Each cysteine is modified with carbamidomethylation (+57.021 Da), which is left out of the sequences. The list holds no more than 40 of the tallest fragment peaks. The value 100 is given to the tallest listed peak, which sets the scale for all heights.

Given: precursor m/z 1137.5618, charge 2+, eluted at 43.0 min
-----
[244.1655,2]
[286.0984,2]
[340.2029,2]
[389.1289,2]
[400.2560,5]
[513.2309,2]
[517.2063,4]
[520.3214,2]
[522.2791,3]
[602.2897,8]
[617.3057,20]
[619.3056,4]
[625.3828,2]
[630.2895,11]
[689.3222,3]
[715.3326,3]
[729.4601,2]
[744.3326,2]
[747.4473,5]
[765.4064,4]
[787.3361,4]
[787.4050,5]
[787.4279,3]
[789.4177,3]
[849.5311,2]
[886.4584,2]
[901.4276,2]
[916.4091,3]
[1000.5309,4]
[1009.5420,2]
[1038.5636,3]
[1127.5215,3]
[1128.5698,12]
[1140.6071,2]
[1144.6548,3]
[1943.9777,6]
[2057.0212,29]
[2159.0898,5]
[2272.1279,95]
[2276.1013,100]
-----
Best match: SGGEWISSIDLENVAVGCPGVK - 90%
Mods: only the fixed ones
Precursor error: +4.1 ppm
Organism: Caulobacter vibrioides
Residues whose order the peaks leave open: S1-E4, S7-E12, N13-V14, A15-V16, G17-C18, P19-K22
Peaks accounted for: 400.2560 [y4], 517.2063 [b5], 602.2897 [a6], 617.3057 [y6], 630.2895 [b6], 787.4050 [y8], 1000.5309 [y10], 1127.5215 [b11-H2O], 1128.5698 [p-H2O^2+], 1943.9777 [y18]

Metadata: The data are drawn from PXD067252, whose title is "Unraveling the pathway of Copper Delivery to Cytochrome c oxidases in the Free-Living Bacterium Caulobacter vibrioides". The sample comes from Caulobacter vibrioides NA1000. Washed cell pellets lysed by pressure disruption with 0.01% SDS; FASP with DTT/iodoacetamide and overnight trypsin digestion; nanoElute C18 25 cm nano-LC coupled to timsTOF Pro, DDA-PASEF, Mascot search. Conditions of this sample: strain: NA1000; material: whole cells. Enzyme: trypsin. MS instrument: timsTOF Pro.